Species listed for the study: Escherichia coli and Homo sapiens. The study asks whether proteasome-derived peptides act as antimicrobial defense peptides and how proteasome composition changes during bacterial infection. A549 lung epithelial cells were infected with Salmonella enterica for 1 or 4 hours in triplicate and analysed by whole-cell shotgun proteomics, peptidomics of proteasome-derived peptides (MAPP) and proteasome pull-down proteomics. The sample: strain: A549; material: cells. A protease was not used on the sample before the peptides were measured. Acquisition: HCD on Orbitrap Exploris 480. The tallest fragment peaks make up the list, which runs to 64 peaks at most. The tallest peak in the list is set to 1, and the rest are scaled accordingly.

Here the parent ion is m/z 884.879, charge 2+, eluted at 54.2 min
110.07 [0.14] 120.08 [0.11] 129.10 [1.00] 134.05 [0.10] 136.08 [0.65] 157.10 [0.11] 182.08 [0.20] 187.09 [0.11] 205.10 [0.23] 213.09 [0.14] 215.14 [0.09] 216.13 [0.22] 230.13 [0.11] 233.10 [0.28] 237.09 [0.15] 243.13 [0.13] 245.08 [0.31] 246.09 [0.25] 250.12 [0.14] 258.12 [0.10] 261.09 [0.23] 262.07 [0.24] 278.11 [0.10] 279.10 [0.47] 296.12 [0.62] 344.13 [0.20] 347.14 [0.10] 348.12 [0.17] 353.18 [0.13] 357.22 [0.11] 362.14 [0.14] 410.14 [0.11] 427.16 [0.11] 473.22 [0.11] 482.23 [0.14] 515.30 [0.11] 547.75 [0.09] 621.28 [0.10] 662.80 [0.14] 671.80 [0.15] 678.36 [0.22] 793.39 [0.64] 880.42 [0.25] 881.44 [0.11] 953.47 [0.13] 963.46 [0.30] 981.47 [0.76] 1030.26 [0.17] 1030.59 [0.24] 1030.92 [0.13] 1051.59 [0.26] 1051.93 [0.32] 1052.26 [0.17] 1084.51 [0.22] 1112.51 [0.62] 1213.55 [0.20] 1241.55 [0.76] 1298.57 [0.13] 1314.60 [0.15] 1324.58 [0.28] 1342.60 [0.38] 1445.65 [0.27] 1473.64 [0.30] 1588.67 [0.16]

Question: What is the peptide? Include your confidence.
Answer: SLRSAYDSTMETMNY (99%)

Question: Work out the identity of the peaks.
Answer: 182.08 = y1, 296.12 = y2, 427.16 = y3, 357.22 = b3, 515.30 = b5, 678.36 = b6, 793.39 = b7, 880.42 = b8, 981.47 = b9, 1112.51 = b10, 1241.55 = b11, 621.28 = b11^2+, 1342.60 = b12, 671.80 = b12^2+, 1473.64 = b13, 278.11 = y2-18, 279.10 = y2-17, 410.14 = y3-17, 963.46 = b9-18, 482.23 = b9-18^2+, 547.75 = b10-18^2+, 1324.58 = b12-18, 662.80 = b12-18^2+, 953.47 = a9, 1084.51 = a10, 1213.55 = a11, 1314.60 = a12, 1445.65 = a13, 205.10 = TM-28 internal, 233.10 = TM internal, 246.09 = MN internal, 261.09 = ME internal, 344.13 = TME-18 internal, 347.14 = TMN internal, 362.14 = TME internal, 136.08 = immonium Y

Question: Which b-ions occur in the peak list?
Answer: b3, b5, b6, b7, b8, b9, b10, b11, b12 and b13.

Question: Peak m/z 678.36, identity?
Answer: Identity of m/z 678.36: b6 - the first 6 residues (SLRSAY), charge 1+.